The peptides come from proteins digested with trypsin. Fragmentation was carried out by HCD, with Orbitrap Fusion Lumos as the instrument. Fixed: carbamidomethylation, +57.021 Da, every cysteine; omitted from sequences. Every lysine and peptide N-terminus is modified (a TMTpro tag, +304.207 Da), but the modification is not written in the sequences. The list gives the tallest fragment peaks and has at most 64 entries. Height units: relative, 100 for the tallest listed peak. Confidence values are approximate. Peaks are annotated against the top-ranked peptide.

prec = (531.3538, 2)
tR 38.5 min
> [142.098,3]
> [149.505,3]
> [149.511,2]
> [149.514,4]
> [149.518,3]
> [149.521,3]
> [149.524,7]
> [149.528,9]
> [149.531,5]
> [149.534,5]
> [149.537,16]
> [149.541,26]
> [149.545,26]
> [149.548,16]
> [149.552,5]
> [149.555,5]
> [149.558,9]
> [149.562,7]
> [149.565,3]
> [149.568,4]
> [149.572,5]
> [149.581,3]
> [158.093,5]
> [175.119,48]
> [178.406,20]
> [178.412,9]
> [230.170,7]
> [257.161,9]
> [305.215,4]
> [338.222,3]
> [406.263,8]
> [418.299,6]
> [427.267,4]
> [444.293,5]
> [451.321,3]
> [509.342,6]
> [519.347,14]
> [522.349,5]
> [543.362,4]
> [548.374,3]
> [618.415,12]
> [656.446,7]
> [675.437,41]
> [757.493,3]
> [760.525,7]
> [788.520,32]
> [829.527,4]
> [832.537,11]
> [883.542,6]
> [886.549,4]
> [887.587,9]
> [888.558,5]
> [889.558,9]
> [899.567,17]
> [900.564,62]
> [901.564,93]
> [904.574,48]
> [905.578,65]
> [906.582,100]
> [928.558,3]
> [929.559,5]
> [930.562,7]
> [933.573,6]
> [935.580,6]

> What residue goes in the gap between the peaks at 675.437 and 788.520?
The spacing of 113.083 matches leucine or isoleucine (L/I), whose residue mass is 113.084.

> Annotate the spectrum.
m/z 175.119: y1 +R
m/z 444.293: y4 +GLV
m/z 543.362: y5 +V
m/z 656.446: y6 +L
m/z 406.263: b1 +T
m/z 519.347: b2 +L
m/z 618.415: b3 +V
m/z 675.437: b4 +G
m/z 788.520: b5 +L
m/z 887.587: b6 +V
m/z 158.093: y1-NH3
m/z 257.161: y2-NH3
m/z 427.267: y4-NH3
m/z 760.525: a5
m/z 522.349: precursor-H2O^2
m/z 305.215: whole tag

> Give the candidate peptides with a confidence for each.
1) TLVGLVR - 99%